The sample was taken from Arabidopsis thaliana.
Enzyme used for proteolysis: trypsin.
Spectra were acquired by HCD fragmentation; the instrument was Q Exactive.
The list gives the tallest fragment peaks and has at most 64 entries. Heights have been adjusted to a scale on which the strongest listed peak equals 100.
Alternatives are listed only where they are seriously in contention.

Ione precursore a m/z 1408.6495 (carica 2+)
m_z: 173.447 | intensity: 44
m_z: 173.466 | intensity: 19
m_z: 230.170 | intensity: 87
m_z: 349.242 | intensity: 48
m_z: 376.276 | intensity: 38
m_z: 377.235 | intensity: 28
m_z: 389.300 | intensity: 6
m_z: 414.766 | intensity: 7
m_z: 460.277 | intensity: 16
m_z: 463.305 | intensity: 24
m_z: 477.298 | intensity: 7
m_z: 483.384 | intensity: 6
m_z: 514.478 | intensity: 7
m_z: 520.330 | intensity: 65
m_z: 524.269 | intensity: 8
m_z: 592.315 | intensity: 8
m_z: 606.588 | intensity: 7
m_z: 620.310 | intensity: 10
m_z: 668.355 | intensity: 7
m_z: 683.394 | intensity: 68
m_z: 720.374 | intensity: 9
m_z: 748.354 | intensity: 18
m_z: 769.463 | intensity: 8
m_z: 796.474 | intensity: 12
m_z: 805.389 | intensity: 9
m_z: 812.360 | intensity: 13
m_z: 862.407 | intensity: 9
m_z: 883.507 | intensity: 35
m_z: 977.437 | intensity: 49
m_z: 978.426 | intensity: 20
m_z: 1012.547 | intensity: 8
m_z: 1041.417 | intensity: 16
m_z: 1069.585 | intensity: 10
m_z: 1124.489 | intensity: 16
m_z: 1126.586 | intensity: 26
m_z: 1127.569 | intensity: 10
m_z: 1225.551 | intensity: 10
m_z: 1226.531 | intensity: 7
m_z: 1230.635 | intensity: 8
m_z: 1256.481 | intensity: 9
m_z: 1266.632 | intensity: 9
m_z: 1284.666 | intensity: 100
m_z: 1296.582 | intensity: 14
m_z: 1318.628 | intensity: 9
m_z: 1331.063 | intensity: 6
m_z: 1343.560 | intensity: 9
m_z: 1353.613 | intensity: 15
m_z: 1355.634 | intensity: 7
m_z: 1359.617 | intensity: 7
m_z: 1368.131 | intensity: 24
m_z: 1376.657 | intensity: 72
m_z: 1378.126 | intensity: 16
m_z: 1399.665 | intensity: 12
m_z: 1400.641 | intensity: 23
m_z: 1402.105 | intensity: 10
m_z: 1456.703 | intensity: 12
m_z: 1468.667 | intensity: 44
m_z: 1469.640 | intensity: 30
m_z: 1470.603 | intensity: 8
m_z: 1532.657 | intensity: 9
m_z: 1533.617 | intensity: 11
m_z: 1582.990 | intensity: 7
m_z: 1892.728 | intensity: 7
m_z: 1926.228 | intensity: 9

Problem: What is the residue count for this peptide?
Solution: 23 amino acid residues.

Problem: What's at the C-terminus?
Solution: Lysine, K.

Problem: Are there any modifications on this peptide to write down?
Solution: Yes. To be listed: a TMT 6/10/11-plex tag on the N-terminus, oxidation on M2, carbamidomethylation on C3, deamidation on N12 and a TMT 6/10/11-plex tag on K23.

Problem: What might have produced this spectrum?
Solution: (+229.16)-FM(+15.99)C(+57.02)QGGDFTAGN(+0.98)GTGGESIYGSK(+229.16)
Match confidence: confident

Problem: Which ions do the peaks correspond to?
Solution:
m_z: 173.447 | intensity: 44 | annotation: none
m_z: 173.466 | intensity: 19 | annotation: none
m_z: 230.170 | intensity: 87 | annotation: tag ion
m_z: 349.242 | intensity: 48 | annotation: a1
m_z: 376.276 | intensity: 38 | annotation: y1
m_z: 377.235 | intensity: 28 | annotation: b1
m_z: 389.300 | intensity: 6 | annotation: none
m_z: 414.766 | intensity: 7 | annotation: none
m_z: 460.277 | intensity: 16 | annotation: b2-CH4SO
m_z: 463.305 | intensity: 24 | annotation: y2
m_z: 477.298 | intensity: 7 | annotation: none
m_z: 483.384 | intensity: 6 | annotation: none
m_z: 514.478 | intensity: 7 | annotation: none
m_z: 520.330 | intensity: 65 | annotation: y3
m_z: 524.269 | intensity: 8 | annotation: b2
m_z: 592.315 | intensity: 8 | annotation: none
m_z: 606.588 | intensity: 7 | annotation: none
m_z: 620.310 | intensity: 10 | annotation: none
m_z: 668.355 | intensity: 7 | annotation: none
m_z: 683.394 | intensity: 68 | annotation: y4
m_z: 720.374 | intensity: 9 | annotation: none
m_z: 748.354 | intensity: 18 | annotation: none
m_z: 769.463 | intensity: 8 | annotation: none
m_z: 796.474 | intensity: 12 | annotation: y5
m_z: 805.389 | intensity: 9 | annotation: b5-CH4SO
m_z: 812.360 | intensity: 13 | annotation: b4
m_z: 862.407 | intensity: 9 | annotation: b6-CH4SO
m_z: 883.507 | intensity: 35 | annotation: y6
m_z: 977.437 | intensity: 49 | annotation: b7-CH4SO
m_z: 978.426 | intensity: 20 | annotation: none
m_z: 1012.547 | intensity: 8 | annotation: y7
m_z: 1041.417 | intensity: 16 | annotation: b7
m_z: 1069.585 | intensity: 10 | annotation: y8
m_z: 1124.489 | intensity: 16 | annotation: none
m_z: 1126.586 | intensity: 26 | annotation: y9
m_z: 1127.569 | intensity: 10 | annotation: none
m_z: 1225.551 | intensity: 10 | annotation: b9-CH4SO
m_z: 1226.531 | intensity: 7 | annotation: none
m_z: 1230.635 | intensity: 8 | annotation: none
m_z: 1256.481 | intensity: 9 | annotation: none
m_z: 1266.632 | intensity: 9 | annotation: y11-H2O
m_z: 1284.666 | intensity: 100 | annotation: y11
m_z: 1296.582 | intensity: 14 | annotation: b10-CH4SO
m_z: 1318.628 | intensity: 9 | annotation: none
m_z: 1331.063 | intensity: 6 | annotation: none
m_z: 1343.560 | intensity: 9 | annotation: b10-NH3
m_z: 1353.613 | intensity: 15 | annotation: b11-CH4SO
m_z: 1355.634 | intensity: 7 | annotation: none
m_z: 1359.617 | intensity: 7 | annotation: none
m_z: 1368.131 | intensity: 24 | annotation: none
m_z: 1376.657 | intensity: 72 | annotation: none
m_z: 1378.126 | intensity: 16 | annotation: none
m_z: 1399.665 | intensity: 12 | annotation: y12
m_z: 1400.641 | intensity: 23 | annotation: none
m_z: 1402.105 | intensity: 10 | annotation: none
m_z: 1456.703 | intensity: 12 | annotation: y13
m_z: 1468.667 | intensity: 44 | annotation: none
m_z: 1469.640 | intensity: 30 | annotation: none
m_z: 1470.603 | intensity: 8 | annotation: none
m_z: 1532.657 | intensity: 9 | annotation: b12
m_z: 1533.617 | intensity: 11 | annotation: none
m_z: 1582.990 | intensity: 7 | annotation: none
m_z: 1892.728 | intensity: 7 | annotation: none
m_z: 1926.228 | intensity: 9 | annotation: none